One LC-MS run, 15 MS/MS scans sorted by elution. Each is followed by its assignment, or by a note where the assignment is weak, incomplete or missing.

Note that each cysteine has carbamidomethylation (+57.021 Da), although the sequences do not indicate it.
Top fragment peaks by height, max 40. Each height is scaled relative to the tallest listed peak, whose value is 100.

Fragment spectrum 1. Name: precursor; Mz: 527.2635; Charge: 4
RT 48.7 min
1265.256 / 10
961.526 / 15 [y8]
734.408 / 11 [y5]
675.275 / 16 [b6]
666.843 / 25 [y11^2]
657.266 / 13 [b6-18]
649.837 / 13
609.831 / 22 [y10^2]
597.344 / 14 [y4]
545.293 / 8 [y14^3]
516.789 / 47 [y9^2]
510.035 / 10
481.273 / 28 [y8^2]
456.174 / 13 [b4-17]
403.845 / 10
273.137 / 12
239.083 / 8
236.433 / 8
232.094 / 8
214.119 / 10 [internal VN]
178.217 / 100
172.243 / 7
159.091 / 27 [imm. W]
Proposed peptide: QQTDMAVNWAGGLHHAK(+114.04)K (80%); else QQTDMAVNWAGGLHHAKK(+114.04) (5%)
The site of the modification is ambiguous.

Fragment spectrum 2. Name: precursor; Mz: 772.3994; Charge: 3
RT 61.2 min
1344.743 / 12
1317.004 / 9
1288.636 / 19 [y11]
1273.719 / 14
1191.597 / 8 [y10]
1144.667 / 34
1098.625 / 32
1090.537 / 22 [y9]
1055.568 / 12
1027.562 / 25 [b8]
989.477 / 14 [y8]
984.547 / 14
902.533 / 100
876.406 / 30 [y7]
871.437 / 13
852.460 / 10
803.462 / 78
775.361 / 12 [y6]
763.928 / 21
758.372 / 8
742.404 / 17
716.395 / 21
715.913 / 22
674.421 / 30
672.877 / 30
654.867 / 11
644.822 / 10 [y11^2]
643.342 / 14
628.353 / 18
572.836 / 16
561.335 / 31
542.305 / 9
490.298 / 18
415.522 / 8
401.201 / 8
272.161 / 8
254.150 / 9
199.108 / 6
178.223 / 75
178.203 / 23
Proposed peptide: RLGIEK(+114.04)TDPTTLTDEEINR (90%)

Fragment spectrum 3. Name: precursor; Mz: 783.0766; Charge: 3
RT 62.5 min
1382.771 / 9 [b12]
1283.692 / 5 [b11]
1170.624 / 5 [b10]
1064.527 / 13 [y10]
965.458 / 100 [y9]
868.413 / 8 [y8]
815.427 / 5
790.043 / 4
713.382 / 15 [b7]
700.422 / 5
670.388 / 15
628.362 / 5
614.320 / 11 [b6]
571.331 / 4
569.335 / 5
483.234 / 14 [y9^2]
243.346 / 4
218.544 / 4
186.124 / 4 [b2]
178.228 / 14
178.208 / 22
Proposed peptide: GKEDALVTK(+114.04)NLVPGESVYGEK (90%)

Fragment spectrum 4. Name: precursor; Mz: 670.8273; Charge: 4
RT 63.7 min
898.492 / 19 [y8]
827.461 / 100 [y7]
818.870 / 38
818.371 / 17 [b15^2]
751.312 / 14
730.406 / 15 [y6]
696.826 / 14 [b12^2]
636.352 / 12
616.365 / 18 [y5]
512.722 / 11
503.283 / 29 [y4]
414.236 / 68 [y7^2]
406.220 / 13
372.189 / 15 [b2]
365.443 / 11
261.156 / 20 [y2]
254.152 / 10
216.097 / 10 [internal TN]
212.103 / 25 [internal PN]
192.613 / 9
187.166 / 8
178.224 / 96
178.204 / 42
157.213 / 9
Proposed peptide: EK(+114.04)YGKDATNVGDEGGFAPNILENK (55%); else EKYGK(+114.04)DATNVGDEGGFAPNILENK (30%)
The site of the modification is ambiguous.

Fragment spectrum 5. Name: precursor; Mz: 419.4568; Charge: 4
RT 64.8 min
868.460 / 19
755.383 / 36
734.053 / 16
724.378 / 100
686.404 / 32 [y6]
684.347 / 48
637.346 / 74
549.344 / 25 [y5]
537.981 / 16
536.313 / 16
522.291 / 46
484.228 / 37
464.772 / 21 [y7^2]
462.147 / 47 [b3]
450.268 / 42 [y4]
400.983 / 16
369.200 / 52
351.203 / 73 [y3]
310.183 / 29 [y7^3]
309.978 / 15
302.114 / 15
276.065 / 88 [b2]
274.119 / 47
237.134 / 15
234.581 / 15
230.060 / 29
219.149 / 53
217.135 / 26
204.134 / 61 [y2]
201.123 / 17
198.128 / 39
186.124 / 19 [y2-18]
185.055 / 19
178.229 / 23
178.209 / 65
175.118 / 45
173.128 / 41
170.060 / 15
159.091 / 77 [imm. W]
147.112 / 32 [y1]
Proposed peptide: CDWLDGK(+114.04)HVVFGK (99%)

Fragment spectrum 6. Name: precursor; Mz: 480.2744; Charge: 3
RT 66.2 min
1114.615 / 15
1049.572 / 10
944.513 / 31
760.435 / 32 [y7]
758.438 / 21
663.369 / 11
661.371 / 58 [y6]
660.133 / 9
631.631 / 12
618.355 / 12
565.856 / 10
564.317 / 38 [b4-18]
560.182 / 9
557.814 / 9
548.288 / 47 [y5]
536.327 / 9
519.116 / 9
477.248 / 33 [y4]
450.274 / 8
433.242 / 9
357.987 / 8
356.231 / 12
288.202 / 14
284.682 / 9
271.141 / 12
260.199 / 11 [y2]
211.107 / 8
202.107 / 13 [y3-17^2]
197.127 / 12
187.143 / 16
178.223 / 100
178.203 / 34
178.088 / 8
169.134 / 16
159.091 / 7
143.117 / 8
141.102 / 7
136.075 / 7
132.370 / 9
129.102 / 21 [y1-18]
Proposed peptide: EPK(+114.04)LPVLAGCLK (90%)

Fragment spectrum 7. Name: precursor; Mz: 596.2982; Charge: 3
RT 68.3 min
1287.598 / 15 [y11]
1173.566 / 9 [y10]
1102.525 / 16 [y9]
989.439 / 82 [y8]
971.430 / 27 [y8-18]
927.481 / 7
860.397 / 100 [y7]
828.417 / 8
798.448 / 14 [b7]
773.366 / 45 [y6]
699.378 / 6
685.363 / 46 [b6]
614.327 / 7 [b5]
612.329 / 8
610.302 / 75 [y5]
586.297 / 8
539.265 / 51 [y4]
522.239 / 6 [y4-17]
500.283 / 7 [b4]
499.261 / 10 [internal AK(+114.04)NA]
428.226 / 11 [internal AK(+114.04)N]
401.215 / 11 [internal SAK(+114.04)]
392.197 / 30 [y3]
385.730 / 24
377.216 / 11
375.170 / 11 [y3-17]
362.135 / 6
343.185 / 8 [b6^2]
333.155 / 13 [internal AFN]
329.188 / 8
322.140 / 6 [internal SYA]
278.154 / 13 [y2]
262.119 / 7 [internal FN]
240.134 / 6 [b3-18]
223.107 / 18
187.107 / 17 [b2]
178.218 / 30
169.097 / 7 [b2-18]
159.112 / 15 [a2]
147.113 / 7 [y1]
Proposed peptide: VSAK(+114.04)NALESYAFNMK (99%)

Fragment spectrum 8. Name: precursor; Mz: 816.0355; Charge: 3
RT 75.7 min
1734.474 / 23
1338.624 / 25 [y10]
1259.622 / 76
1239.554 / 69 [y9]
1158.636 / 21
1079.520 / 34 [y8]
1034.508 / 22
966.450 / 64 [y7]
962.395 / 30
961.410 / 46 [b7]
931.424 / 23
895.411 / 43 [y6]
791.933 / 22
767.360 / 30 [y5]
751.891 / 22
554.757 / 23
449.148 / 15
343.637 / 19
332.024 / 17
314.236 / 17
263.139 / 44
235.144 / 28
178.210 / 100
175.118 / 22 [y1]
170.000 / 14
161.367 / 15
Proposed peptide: TK(+114.04)VDDCQFVCIAQQDYWR (90%)

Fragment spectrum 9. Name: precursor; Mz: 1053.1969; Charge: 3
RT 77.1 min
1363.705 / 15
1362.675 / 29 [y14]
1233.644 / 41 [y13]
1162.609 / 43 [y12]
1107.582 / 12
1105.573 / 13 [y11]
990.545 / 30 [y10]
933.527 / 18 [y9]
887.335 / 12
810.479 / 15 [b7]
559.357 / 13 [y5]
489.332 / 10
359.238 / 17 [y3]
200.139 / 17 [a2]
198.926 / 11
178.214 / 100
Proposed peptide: NIGAK(+114.04)LVQDVANNTNEEAGDGTTTATVLAR (90%)

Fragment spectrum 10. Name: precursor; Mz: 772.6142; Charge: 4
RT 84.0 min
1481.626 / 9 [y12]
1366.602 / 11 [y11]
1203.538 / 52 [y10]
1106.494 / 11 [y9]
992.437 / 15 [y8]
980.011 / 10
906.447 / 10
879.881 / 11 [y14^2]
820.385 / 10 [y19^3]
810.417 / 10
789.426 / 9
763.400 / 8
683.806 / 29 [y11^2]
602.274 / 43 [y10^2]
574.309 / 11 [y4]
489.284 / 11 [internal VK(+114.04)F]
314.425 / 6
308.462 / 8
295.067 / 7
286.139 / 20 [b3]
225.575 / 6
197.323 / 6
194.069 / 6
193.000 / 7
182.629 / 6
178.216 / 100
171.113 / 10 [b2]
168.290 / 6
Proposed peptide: GLDVEDVK(+114.04)FVINYDYPNSSEDYVHR (90%)

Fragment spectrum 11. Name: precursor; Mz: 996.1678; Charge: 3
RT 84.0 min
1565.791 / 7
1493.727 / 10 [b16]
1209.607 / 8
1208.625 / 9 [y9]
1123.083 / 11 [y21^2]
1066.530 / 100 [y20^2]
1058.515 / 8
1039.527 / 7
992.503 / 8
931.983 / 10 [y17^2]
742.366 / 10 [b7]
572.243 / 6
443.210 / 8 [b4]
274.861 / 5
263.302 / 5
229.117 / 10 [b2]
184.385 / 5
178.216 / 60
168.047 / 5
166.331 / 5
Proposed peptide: EVVDEGLIPGDGLGAAGLDSSFYGHLK(+114.04)R (90%)

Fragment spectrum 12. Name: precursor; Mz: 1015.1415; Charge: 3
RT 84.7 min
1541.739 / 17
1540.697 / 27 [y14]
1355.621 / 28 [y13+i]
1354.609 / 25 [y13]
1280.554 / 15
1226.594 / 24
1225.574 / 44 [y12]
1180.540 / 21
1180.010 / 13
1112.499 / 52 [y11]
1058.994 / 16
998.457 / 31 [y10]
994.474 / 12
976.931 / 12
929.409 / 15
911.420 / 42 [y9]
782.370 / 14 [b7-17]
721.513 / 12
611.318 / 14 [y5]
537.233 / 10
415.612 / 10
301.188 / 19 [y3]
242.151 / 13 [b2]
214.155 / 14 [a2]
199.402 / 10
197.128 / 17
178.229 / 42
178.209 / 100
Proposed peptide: QLENSLNEFGEK(+114.04)WELNSGDGAFYGPK (90%)

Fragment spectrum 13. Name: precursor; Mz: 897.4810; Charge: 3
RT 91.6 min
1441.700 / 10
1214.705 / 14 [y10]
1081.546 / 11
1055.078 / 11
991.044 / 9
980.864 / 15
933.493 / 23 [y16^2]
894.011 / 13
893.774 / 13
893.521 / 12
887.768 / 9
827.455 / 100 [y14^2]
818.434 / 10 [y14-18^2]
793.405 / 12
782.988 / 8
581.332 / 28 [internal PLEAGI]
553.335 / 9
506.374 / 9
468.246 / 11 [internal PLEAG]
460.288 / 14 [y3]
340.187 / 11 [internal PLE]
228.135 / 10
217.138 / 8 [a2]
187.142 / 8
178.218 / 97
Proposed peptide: LMPLEAGIPDPPNMSAELIQLK(+114.04)AK (40%); else LMPLEAGIPDPPNMSAELIQLKAK(+114.04) (20%)
The site of the modification is ambiguous.

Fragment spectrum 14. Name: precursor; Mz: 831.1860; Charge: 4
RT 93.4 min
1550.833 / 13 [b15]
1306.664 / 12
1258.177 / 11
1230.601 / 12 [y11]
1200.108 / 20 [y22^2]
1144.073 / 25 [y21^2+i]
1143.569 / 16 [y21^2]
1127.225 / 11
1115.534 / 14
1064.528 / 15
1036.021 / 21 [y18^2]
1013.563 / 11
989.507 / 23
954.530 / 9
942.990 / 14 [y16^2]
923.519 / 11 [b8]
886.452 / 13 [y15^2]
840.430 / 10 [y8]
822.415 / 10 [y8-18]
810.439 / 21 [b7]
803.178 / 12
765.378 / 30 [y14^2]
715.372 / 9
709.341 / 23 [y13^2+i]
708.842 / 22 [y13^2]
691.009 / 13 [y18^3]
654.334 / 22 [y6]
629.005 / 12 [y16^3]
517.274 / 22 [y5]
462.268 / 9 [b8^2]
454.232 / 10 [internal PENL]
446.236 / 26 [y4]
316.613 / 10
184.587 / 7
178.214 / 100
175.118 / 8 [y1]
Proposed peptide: DIKPENLLLGSAGELK(+114.04)IADFGWSVHAPSSR (90%)

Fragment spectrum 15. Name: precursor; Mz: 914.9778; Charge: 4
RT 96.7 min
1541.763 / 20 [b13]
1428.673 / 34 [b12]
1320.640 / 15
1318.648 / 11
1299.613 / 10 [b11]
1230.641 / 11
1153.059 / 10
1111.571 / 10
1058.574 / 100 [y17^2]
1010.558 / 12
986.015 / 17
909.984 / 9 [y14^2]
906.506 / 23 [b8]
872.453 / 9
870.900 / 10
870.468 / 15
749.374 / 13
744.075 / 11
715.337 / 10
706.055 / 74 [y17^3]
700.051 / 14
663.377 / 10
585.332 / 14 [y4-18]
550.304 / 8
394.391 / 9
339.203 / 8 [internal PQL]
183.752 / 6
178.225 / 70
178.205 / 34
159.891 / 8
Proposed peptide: DKPNPQLIYDDEIPSLKIEDTVFHVFDK(+114.04)VK (30%); else DKPNPQLIYDDEIPSLK(+114.04)IEDTVFHVFDKVK (25%)
The site of the modification is ambiguous.

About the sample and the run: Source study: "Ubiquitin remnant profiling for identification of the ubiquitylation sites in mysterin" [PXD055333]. Species: Homo sapiens. The sample: strain: HEK293T; material: cells; genotype: mysterin RING finger mutant (H4014N) overexpression; extract: K-ε-GG ubiquitin remnant peptide enrichment. The proteins were cleaved with trypsin. Run on Orbitrap Fusion Lumos, fragmented with HCD.